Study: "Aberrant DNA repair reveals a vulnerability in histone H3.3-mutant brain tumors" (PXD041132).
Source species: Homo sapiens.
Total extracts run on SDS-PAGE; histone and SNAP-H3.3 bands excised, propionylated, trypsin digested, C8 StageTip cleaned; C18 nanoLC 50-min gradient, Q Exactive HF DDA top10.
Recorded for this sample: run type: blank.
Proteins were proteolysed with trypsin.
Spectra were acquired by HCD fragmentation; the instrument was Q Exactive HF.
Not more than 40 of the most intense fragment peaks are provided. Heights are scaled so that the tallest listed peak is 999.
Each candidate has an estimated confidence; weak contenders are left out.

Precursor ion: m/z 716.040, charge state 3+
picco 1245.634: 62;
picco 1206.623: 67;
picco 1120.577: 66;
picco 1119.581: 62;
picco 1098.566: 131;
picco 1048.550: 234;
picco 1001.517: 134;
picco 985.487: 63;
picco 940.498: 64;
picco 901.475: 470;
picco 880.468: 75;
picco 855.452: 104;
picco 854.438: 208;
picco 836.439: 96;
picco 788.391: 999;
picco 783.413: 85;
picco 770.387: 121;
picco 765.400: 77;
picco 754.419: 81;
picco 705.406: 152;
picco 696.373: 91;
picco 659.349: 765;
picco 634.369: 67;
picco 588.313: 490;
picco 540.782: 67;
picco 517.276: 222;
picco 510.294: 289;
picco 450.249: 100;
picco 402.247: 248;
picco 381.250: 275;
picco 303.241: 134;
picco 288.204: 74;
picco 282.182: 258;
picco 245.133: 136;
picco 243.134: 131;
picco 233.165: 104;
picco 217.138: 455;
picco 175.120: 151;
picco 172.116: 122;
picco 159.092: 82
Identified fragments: y1 175.12 | y2 288.20 | y3 402.25 | y4 517.28 | y5 588.31 | y6 659.35 | y7 788.39 | y8 901.48 | y9 1048.55 | y10 1119.58 | y11 1206.62 | b2 245.13 | b6 754.42 | b7 940.50 | b9 1098.57 | b10 1245.63 | y7-H2O 770.39 | b9-H2O²⁺ 540.78 | a2 217.14 | internal LE 243.13 | internal PK[+56.0262] 282.18 | internal PK[+56.0262]V 381.25 | internal PK[+56.0262]VE 510.29 | internal PK[+56.0262]VEW 696.37 | immonium W 159.09 | y10+i 1120.58
Possible identities: {"MIPK[+56.0262]VEWSAFLEAADNLR": "strong"}
Mods: propionylation on K4 | Molecular formula: C98H152N24O28S | Theoretical neutral mass: 2145.0929 Da | Matched intensity: 80% | Cleavages seen: 13 of 17 | Protein: Multifunctional methyltransferase subunit TRM112-like protein (TRMT112, Q9UI30) | Position in protein: 45-62 | Protein's organism: Homo sapiens | Residues the ladder does not order: M1-I2, P3-E6